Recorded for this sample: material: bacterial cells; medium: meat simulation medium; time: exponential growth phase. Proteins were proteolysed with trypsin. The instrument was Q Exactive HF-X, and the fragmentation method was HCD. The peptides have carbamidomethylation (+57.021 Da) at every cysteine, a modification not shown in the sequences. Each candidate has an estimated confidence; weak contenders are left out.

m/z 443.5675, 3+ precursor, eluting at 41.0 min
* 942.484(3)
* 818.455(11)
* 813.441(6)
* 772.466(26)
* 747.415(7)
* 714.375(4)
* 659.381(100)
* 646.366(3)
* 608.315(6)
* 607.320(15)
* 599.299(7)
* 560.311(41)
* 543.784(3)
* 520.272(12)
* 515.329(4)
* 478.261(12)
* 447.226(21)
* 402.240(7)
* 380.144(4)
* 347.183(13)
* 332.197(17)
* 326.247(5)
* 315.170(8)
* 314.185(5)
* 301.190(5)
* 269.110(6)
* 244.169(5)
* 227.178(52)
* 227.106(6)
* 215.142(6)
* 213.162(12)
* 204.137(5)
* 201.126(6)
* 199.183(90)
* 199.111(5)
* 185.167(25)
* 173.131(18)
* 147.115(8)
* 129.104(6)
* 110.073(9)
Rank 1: LEMHATMLTGPK, 85%; or LEMHATMITGPK, 15%
The sequence fits with Ile and with Leu.
Monoisotopic mass: 1327.6628 Da | Precursor mass error: +13.4 ppm | Cleavages seen: 10 of 11 | Observed mass: 1327.681 Da | Order not shown by the fragments: L1-E2
Labelled peaks (top candidate):
* 942.484(3) (n/a)
* 818.455(11) (y8)
* 813.441(6) (n/a)
* 772.466(26) (n/a)
* 747.415(7) (y7)
* 714.375(4) (n/a)
* 659.381(100) (n/a)
* 646.366(3) (y6)
* 608.315(6) (n/a)
* 607.320(15) (n/a)
* 599.299(7) (y11-H2O++)
* 560.311(41) (n/a)
* 543.784(3) (y10++)
* 520.272(12) (n/a)
* 515.329(4) (y5)
* 478.261(12) (y9++)
* 447.226(21) (n/a)
* 402.240(7) (y4)
* 380.144(4) (n/a)
* 347.183(13) (n/a)
* 332.197(17) (n/a)
* 326.247(5) (n/a)
* 315.170(8) (y6-NH3++)
* 314.185(5) (n/a)
* 301.190(5) (y3)
* 269.110(6) (n/a)
* 244.169(5) (y2)
* 227.178(52) (n/a)
* 227.106(6) (n/a)
* 215.142(6) (a2)
* 213.162(12) (n/a)
* 204.137(5) (n/a)
* 201.126(6) (n/a)
* 199.183(90) (n/a)
* 199.111(5) (n/a)
* 185.167(25) (n/a)
* 173.131(18) (n/a)
* 147.115(8) (y1)
* 129.104(6) (y1-H2O)
* 110.073(9) (H immonium)